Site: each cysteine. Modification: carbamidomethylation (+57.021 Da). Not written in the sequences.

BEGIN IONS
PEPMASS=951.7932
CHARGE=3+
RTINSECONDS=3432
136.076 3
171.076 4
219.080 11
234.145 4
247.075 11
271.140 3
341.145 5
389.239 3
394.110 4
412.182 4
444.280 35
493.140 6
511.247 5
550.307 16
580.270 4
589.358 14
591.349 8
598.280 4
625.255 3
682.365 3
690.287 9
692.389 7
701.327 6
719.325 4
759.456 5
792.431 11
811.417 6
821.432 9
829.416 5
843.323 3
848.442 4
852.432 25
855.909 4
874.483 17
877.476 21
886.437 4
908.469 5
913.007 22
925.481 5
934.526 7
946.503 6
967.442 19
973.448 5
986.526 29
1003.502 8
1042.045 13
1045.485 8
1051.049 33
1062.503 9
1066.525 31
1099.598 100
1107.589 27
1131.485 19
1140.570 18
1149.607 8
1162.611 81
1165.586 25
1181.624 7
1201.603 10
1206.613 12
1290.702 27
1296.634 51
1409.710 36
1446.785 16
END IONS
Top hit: DMMDM[+15.9949]LEFAGLHGVKPMIETFPLSK
How sure: moderate
Close rivals: DMM[+15.9949]DMLEFAGLHGVKPMIETFPLSK (very low)
Too few site-determining ions to place the modification firmly.
Source protein: Enoyl reductase (ER) domain-containing protein (PPAR00522_LOCUS15430, A0A7S0VAU5) | Location: 375-399 | Observed mass: 2852.358 Da
Fragment assignments, taking the likeliest candidate:
1162.611 → y_10
444.280 → y_4
1051.049 → y_19²⁺
986.526 → y_18²⁺
1290.702 → y_11
1107.589 → y_20²⁺
913.007 → y_17²⁺
877.476 → y_16²⁺
1446.785 → y_13
1042.045 → y_19-H2O²⁺
247.075 → b_2
219.080 → a_2
792.431 → y_14²⁺
821.432 → y_7
591.349 → y_5
934.526 → y_8
692.389 → y_6
493.140 → b_4
234.145 → y_2
394.110 → MDM[+15.9949] internal

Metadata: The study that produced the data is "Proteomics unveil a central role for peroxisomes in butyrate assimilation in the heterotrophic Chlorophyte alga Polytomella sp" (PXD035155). Sample origin: Polytomella sp. SAG 198.80. Recorded for this sample: strain: SAG 198.80; material: cells; medium: HBP medium with butyrate (1 gC/L); time: exponential growth phase. The peptides result from digestion with trypsin. Spectrometer: Q Exactive HF.